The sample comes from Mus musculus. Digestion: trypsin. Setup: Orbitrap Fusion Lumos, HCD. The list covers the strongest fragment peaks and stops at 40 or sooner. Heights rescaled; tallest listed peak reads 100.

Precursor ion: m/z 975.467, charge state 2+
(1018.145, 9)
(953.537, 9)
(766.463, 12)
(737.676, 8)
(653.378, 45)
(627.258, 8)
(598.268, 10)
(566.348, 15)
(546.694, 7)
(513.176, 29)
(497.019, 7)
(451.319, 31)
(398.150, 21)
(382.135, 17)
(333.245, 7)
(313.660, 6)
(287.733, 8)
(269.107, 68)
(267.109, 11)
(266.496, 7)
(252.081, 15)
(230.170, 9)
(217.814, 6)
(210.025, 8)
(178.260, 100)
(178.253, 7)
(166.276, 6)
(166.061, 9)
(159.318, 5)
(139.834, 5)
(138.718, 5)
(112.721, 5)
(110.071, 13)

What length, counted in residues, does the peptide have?
The peptide is 13 residues long.

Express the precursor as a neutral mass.
1948.919 Da, obtained as 2 × (m/z − 1.00728).

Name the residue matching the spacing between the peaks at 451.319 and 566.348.
The step is 115.029; aspartate (D) has residue mass 115.027 and matches it.

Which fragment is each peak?
451.319 (y1 +K(tmtpro)), 566.348 (y2 +D), 653.378 (y3 +S), 766.463 (y4 +I), 269.107 (b2 +MH), 398.150 (b3 +E), 513.176 (b4 +D), 267.109 (int(HE)), 382.135 (int(HED)), 110.071 (imm H)

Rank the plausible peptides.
{"MHEDINEEWISDK(tmtpro)": "99%"}

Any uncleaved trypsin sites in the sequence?
Count: 0.

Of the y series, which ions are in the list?
y1, y2, y3 and y4.

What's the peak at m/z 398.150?
You are looking at b3 at m/z 398.150, which corresponds to the first 3 residues (MHE), charge 1+.

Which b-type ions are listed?
b2, b3 and b4.